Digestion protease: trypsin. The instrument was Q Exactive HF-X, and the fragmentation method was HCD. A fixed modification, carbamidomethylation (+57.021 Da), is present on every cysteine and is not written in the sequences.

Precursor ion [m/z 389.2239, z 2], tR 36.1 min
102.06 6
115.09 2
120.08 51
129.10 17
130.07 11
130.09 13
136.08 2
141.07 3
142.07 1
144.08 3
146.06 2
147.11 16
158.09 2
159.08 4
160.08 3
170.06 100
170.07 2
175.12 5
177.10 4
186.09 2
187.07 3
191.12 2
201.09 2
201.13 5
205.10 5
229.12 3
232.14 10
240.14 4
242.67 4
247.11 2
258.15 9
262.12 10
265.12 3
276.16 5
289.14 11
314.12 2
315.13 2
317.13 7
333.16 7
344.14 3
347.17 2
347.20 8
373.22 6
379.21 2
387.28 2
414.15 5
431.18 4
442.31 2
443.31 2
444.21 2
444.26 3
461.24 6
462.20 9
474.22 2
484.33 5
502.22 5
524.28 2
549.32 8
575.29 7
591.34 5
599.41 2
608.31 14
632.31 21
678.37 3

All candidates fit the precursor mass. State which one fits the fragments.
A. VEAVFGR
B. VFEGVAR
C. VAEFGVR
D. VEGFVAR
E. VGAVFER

Which one? A, VEAVFGR.

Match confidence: 99%
Annotation: Imm-E 102.06, Imm-F 120.08, y_1-NH3 158.09, y_1 175.12, a_2 201.13, b_2 229.12, y_2 232.14, y_3 379.21, y_5 549.32, y_6 678.37